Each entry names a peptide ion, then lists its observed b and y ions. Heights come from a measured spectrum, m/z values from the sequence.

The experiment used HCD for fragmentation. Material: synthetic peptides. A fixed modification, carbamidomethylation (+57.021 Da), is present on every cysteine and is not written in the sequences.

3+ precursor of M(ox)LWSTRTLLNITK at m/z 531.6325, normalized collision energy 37
1232.646[4] "b10"
1146.684[4] "y10"
1118.603[2] "b9"
1059.652[4] "y9"
802.503[10] "y7"
723.427[12] "y12++"
701.456[5] "y6"
666.885[66] "y11++"
588.372[13] "y5"
573.846[61] "y10++"
530.330[9] "y9++"
503.263[2] "b8++"
479.806[2] "y8++"
475.287[14] "y4"
447.206[12] "b3"
446.721[3] "b7++"
361.245[14] "y3"
261.127[20] "b2"
248.160[100] "y2"
147.113[76] "y1"

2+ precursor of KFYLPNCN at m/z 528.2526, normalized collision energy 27
923.444[14] "b7"
763.414[18] "b6"
649.371[4] "b5"
617.271[17] "y5"
552.318[87] "b4"
504.187[100] "y4"
462.226[5] "b7++"
439.234[13] "b3"
407.134[7] "y3"
382.211[5] "b6++"
325.189[3] "b5++"
293.091[29] "y2"
276.171[6] "b2"
133.061[22] "y1"

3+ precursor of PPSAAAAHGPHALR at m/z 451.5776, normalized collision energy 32
1158.613[6] "y12"
1071.581[5] "y11"
1000.544[10] "y10"
929.506[20] "y9"
858.469[24] "y8"
787.432[43] "y7"
760.374[2] "b9"
703.352[4] "b8"
650.373[100] "y6"
628.336[62] "y13++"
593.352[47] "y5"
579.810[77] "y12++"
566.293[27] "b7"
536.294[38] "y11++"
533.265[1] "b12++"
500.775[25] "y10++"
497.746[5] "b11++"
496.299[14] "y4"
495.256[10] "b6"
465.257[18] "y9++"
429.738[13] "y8++"
424.219[7] "b5"
394.220[40] "y7++"
380.690[8] "b9++"
359.240[17] "y3"
353.182[6] "b4"
352.180[10] "b8++"
325.690[23] "y6++"
297.180[13] "y5++"
288.203[6] "y2"
282.145[5] "b3"
248.653[12] "y4++"
195.113[6] "b2"
175.119[24] "y1"

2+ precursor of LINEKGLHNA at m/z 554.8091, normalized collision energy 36
995.527[8] "y9"
905.520[12] "b8"
882.443[100] "y8"
768.400[19] "y7"
655.377[14] "b6"
639.357[54] "y6"
511.262[47] "y5"
510.285[8] "b9++"
498.267[15] "y9++"
454.241[16] "y4"
441.725[17] "y8++"
341.218[18] "b3"
341.157[83] "y3"
227.175[45] "b2"
204.098[34] "y2"

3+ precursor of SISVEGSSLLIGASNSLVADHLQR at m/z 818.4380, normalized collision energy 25
1480.787[5] "y14"
1367.703[16] "y13"
1310.681[4] "y12"
1239.644[7] "y11"
1152.612[5] "y10"
1127.095[75] "y22++"
1083.579[21] "y21++"
1038.569[4] "y9"
1034.045[93] "y20++"
969.524[100] "y19++"
951.537[4] "y8"
941.013[21] "y18++"
853.981[22] "y16++"
838.453[9] "y7"
797.439[45] "y15++"
740.897[46] "y14++"
739.385[17] "y6"
684.355[56] "y13++"
668.347[6] "y5"
660.320[3] "b7"
655.844[13] "y12++"
620.326[6] "y11++"
576.810[2] "y10++"
553.320[8] "y4"
516.266[11] "b5"
416.262[3] "y3"
387.224[8] "b4"
303.178[4] "y2"
288.155[33] "b3"
201.123[56] "b2"
175.119[8] "y1"

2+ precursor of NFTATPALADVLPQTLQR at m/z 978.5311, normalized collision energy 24
1781.943[1] "b17"
1694.944[2] "y16"
1653.885[1] "b16"
1593.896[6] "y15"
1540.801[1] "b15"
1522.859[14] "y14"
1439.753[1] "b14"
1421.811[100] "y13"
1324.758[4] "y12"
1253.721[10] "y11"
1214.642[9] "b12"
1140.637[32] "y10"
1101.557[7] "b11"
1069.600[21] "y9"
1002.489[2] "b10"
954.573[10] "y8"
921.510[1] "y17++"
887.462[6] "b9"
855.505[26] "y7"
847.975[3] "y16++"
816.425[9] "b8"
797.452[1] "y15++"
761.933[11] "y14++"
742.421[89] "y6"
711.409[32] "y13++"
703.341[4] "b7"
662.883[1] "y12++"
645.368[2] "y5"
632.304[1] "b6"
535.251[47] "b5"
517.309[4] "y4"
434.203[13] "b4"
416.262[5] "y3"
363.166[15] "b3"
303.178[6] "y2"
262.119[31] "b2"
175.119[4] "y1"

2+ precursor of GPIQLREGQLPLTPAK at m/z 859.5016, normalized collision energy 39
1403.801[9] "b13"
1322.779[2] "y12"
1302.753[10] "b12"
1209.695[1] "y11"
1189.669[3] "b11"
1092.616[45] "b10"
979.532[47] "b9"
851.473[11] "b8"
794.452[7] "b7"
665.409[10] "b6"
626.387[8] "y6"
595.338[5] "b11++"
546.812[4] "b10++"
509.308[5] "b5"
490.270[8] "b9++"
426.240[2] "b8++"
416.250[18] "y4"
396.224[6] "b4"
315.203[100] "y3"
268.166[11] "b3"
218.150[48] "y2"
155.081[19] "b2"
147.113[48] "y1"

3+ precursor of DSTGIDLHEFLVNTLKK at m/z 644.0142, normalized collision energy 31
1228.705[6] "y10"
1115.500[2] "b10"
1091.646[12] "y9"
962.603[12] "y8"
908.004[2] "y16++"
864.488[71] "y15++"
815.535[7] "y7"
813.964[100] "y14++"
785.454[26] "y13++"
728.912[43] "y12++"
702.451[13] "y6"
671.398[19] "y11++"
614.856[18] "y10++"
603.382[13] "y5"
546.327[1] "y9++"
489.340[3] "y4"
481.805[1] "y8++"
474.219[2] "b5"
408.271[1] "y7++"
388.292[2] "y3"
361.135[4] "b4"
351.729[2] "y6++"
304.114[1] "b3"
275.208[10] "y2"
203.066[24] "b2"
147.113[7] "y1"

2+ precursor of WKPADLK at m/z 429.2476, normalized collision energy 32
671.409[8] "y6"
598.298[2] "b5"
543.314[100] "y5"
446.261[5] "y4"
375.224[10] "y3"
315.182[6] "b2"
272.160[2] "y5++"
260.197[38] "y2"
147.113[15] "y1"